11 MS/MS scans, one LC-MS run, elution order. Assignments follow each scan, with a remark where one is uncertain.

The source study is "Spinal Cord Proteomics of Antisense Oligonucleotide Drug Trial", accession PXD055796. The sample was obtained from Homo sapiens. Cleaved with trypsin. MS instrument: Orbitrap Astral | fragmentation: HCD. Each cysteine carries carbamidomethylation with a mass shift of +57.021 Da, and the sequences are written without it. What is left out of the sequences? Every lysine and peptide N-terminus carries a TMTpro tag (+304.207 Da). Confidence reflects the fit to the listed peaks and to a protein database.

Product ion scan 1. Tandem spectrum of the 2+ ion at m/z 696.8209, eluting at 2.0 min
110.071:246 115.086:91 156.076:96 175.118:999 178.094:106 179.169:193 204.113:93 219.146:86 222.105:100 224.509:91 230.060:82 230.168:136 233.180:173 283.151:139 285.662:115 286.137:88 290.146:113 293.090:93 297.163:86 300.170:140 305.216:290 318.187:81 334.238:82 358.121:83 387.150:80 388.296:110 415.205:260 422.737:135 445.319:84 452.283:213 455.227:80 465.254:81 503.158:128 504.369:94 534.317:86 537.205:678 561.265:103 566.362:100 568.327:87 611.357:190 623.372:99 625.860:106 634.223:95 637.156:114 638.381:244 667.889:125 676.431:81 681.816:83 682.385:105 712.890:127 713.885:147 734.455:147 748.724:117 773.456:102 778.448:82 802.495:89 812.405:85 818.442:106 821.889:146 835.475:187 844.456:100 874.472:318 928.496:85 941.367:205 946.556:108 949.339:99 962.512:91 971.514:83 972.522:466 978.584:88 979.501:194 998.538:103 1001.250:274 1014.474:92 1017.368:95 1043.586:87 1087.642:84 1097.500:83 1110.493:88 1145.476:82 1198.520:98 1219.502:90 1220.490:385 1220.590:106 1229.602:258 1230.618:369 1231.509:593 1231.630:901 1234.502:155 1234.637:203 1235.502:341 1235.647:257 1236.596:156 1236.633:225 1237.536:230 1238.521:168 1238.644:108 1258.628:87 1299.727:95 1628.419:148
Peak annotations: 175.118 y1; 537.205 y4; 305.216 intact tag; 452.283 b1; 941.367 y8; 290.146 y2; 634.223 y5-H2O
Candidates, best first:
* FTTSDSCDR, 45%

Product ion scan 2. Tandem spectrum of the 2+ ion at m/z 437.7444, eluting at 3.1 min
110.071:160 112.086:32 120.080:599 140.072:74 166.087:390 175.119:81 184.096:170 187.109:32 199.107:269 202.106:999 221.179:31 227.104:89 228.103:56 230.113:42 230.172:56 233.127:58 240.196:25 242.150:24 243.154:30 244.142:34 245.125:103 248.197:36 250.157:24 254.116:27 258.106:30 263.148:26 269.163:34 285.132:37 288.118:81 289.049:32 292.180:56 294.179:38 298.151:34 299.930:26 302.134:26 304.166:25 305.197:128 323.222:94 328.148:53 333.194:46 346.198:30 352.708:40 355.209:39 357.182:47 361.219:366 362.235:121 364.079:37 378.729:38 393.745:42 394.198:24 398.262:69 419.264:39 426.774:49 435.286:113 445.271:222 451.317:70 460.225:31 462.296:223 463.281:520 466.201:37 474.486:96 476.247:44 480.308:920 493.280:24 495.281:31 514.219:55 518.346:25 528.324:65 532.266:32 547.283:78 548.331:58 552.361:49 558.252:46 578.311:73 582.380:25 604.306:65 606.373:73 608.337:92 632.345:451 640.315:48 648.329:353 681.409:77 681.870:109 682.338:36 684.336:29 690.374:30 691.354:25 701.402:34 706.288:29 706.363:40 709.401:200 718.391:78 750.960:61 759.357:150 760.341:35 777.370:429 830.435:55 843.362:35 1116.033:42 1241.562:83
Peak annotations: no ion series assigned
Candidates, best first: no confident match

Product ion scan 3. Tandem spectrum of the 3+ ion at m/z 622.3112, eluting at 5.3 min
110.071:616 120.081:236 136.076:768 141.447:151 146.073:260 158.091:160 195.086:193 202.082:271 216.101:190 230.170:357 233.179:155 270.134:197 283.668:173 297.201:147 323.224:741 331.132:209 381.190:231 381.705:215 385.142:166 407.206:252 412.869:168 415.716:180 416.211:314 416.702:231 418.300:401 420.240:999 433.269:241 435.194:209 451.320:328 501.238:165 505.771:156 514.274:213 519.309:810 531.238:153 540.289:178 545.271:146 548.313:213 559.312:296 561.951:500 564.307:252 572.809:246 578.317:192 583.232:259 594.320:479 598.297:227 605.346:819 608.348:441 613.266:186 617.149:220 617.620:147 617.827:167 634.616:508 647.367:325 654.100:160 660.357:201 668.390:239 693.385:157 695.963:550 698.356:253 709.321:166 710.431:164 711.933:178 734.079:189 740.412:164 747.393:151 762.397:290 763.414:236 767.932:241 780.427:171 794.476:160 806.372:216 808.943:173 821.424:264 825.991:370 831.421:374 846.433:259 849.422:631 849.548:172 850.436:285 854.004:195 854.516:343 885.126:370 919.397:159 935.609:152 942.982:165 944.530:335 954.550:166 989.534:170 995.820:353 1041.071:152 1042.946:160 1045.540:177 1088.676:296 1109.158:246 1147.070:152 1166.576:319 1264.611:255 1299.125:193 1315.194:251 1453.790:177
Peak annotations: no ion series assigned
Candidates, best first: unknown

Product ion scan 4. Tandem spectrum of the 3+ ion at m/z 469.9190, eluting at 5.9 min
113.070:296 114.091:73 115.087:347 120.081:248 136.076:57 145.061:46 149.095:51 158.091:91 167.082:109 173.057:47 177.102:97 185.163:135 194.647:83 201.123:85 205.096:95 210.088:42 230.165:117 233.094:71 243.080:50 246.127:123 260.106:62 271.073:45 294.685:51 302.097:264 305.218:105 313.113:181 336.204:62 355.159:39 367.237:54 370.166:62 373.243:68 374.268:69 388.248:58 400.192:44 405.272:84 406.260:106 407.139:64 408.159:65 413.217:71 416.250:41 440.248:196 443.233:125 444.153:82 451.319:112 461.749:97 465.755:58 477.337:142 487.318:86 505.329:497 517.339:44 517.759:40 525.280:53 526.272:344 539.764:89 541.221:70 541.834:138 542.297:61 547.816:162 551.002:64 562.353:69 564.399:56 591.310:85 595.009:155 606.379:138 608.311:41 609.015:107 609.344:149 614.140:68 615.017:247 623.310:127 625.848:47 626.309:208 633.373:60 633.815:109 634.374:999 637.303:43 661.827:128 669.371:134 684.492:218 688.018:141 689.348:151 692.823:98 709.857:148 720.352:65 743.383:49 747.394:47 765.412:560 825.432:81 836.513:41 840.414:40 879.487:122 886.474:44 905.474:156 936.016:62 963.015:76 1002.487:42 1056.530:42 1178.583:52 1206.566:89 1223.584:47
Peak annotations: no ion series assigned
Candidates, best first: unknown

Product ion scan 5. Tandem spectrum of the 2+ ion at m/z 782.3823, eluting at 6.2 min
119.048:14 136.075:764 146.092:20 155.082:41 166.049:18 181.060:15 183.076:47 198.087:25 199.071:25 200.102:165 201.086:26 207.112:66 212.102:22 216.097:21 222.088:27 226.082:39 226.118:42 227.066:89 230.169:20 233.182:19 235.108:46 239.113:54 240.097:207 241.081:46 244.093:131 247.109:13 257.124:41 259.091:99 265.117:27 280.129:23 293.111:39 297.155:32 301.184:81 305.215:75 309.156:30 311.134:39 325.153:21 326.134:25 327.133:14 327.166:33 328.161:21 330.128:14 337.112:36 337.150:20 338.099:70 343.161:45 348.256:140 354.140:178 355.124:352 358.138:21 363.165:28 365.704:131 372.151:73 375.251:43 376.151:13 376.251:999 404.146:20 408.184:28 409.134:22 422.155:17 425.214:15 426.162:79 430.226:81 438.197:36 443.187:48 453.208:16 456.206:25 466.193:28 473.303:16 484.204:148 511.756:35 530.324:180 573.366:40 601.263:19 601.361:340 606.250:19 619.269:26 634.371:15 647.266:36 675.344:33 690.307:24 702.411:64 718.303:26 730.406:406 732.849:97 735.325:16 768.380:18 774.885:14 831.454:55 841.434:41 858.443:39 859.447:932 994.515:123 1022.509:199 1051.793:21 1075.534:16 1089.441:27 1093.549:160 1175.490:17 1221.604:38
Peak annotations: no ion series assigned
Candidates, best first: no peptide assigned

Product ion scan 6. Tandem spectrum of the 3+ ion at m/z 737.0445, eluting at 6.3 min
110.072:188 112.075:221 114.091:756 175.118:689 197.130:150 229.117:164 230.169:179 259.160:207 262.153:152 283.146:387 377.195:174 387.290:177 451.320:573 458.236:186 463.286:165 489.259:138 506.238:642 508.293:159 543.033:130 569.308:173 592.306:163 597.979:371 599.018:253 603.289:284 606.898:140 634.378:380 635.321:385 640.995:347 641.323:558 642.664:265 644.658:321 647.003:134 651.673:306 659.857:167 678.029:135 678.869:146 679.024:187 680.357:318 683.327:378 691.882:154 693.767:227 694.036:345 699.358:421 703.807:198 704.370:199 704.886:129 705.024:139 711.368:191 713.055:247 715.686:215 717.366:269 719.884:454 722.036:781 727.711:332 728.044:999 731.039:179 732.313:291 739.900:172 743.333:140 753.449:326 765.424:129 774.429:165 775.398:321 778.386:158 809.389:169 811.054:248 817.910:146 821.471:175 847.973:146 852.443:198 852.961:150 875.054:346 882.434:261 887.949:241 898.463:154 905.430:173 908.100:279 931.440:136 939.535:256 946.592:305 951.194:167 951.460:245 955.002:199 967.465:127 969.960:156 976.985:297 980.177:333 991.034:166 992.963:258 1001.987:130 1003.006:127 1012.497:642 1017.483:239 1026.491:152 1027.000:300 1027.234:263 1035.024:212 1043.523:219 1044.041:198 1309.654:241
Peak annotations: no ion series assigned
Candidates, best first: unknown

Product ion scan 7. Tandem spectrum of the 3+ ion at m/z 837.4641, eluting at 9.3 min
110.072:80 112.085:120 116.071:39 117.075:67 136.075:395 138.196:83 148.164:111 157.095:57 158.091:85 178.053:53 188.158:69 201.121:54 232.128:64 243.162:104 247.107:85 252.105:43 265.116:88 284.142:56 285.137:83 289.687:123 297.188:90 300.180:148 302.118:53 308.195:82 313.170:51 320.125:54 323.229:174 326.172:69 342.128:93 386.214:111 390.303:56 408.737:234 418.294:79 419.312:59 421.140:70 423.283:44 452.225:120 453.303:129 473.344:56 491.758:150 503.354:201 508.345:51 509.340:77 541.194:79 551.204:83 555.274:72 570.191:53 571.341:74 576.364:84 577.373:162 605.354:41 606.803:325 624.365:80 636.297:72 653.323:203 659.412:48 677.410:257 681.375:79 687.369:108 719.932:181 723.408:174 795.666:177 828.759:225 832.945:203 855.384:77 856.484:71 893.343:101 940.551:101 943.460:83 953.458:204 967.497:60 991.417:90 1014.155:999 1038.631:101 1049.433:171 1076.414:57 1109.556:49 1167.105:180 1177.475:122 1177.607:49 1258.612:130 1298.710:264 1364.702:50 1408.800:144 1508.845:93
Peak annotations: no ion series assigned
Candidates, best first: no confident match

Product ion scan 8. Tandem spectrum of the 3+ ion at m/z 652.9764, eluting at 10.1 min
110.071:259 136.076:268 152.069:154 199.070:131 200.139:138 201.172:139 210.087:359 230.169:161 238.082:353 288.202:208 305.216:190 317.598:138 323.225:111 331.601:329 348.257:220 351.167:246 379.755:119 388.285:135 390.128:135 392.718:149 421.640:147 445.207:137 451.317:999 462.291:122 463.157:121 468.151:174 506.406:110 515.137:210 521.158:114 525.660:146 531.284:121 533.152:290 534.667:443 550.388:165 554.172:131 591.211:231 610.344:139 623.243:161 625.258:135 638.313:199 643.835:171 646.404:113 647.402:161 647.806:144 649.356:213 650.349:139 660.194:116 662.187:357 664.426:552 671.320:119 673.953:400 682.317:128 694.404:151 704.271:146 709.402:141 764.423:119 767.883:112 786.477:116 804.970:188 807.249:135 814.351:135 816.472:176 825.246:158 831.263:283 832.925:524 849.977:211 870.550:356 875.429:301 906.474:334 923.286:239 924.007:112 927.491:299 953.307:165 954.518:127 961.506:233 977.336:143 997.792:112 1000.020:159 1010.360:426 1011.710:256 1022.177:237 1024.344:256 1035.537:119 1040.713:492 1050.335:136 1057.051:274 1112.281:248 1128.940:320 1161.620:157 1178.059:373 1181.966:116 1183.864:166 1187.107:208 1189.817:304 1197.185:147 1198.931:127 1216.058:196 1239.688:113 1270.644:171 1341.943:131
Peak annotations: no ion series assigned
Candidates, best first: no peptide assigned

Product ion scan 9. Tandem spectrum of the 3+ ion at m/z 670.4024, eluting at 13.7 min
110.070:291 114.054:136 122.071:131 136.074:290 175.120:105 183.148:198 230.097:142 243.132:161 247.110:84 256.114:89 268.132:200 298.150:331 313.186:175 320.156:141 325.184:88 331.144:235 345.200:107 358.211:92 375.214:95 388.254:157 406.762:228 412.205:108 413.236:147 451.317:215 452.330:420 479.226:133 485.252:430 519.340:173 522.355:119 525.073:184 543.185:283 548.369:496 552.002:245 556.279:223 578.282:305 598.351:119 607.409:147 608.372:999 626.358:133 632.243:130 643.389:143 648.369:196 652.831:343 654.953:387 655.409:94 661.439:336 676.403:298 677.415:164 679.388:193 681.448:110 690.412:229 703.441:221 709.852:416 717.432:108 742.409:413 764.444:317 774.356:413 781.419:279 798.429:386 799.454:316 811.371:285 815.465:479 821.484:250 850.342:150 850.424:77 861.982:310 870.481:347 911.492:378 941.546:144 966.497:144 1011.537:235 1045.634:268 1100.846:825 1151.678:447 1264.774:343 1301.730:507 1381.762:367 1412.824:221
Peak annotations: 608.372 b3; 1151.678 y11; 1264.774 y12; 110.070 H immonium; 941.546 y9; 643.389 y6; 626.358 y6-NH3; 175.120 y1
Candidates, best first:
* FGVHLPLNALGIIANR, 45%

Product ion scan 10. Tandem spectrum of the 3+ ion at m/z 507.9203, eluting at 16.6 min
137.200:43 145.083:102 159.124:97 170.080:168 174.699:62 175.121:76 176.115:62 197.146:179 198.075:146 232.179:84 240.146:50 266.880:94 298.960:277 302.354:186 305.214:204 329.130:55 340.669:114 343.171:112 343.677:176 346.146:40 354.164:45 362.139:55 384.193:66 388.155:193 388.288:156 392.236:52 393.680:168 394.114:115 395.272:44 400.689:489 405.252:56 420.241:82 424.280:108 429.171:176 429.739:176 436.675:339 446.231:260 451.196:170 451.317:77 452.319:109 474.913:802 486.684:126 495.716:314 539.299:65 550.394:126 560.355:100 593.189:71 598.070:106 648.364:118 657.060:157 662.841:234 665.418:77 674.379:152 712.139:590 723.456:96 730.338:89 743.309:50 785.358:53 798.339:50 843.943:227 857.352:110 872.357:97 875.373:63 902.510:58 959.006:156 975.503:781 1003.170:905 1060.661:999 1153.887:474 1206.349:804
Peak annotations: no ion series assigned
Candidates, best first: unknown

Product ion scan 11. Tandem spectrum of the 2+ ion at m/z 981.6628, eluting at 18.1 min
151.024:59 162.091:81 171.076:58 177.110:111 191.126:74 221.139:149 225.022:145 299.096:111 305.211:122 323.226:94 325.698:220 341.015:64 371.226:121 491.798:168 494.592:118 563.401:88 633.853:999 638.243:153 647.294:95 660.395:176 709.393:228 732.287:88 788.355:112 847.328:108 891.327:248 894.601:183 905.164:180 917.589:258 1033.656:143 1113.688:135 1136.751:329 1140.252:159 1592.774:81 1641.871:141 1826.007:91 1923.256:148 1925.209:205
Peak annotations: no ion series assigned
Candidates, best first: no peptide assigned